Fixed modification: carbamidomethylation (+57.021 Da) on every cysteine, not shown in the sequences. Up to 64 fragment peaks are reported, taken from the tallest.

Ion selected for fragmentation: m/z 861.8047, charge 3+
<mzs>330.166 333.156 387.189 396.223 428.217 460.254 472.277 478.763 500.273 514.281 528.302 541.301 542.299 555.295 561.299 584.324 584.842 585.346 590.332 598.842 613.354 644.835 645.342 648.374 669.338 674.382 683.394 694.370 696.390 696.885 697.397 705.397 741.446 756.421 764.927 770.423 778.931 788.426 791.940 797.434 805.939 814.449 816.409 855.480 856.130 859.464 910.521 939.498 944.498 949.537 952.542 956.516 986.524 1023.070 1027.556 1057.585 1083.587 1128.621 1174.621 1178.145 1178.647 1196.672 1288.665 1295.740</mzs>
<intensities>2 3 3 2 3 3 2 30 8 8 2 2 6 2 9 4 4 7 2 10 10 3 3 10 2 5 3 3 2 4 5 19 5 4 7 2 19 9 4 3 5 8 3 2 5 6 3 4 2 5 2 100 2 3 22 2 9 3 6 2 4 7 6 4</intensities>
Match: unidentified
Precursor neutral mass: 2582.392 Da

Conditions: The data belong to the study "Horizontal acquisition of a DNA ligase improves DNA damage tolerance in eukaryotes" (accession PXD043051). Sample origin: Adineta vaga. Recorded for this sample: material: whole animal soluble protein extract. Proteins were proteolysed with trypsin. Instrument for these spectra: timsTOF Pro.